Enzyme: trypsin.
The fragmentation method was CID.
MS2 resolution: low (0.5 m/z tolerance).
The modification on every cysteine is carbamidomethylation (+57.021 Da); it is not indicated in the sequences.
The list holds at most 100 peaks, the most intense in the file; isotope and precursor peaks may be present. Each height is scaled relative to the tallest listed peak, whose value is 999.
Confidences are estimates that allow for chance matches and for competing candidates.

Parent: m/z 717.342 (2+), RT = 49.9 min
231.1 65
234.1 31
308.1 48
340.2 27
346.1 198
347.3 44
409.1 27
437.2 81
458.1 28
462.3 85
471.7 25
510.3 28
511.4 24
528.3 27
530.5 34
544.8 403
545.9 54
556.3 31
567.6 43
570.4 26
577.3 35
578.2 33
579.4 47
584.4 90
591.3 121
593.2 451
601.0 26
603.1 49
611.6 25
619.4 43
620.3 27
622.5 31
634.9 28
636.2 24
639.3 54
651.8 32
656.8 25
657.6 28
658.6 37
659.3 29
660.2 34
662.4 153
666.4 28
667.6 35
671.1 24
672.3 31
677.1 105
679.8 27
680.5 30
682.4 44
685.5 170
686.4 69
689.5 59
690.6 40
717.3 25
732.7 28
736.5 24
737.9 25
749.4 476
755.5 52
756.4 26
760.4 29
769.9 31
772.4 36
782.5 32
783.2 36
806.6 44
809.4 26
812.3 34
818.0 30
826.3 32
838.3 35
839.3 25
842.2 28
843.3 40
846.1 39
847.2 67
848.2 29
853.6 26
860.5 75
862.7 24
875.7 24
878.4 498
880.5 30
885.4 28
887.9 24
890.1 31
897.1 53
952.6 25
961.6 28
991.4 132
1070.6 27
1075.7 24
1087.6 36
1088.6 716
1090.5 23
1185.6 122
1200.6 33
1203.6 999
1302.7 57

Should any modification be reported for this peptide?
Yes. On the peptide: formylation on S3.

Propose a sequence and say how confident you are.
- MVS[+27.9949]PIESAEDLSK (0.90)

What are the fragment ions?
mz,ion
234.1,y2
347.3,y3
462.3,y4
591.3,y5
662.4,y6
749.4,y7
878.4,y8
991.4,y9
1088.6,y10
544.8,y10^2
1203.6,y11
1302.7,y12
231.1,b2
346.1,b3
556.3,b5
685.5,b6
772.4,b7
1087.6,b10
1200.6,b11
1070.6,y10-H2O
1185.6,y11-H2O
593.2,y11-H2O^2
528.3,a5
686.4,b6 isotope

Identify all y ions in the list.
y2, y3, y4, y5, y6, y7, y8, y9, y10, y11 and y12.

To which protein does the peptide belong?
Glutamate receptor 2 (Gria2, P23819, Mus musculus), residues 650 to 662 (not unique: other genes encoding it, 1).

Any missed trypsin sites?
None.

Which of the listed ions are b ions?
b2, b3, b5, b6, b7, b10 and b11.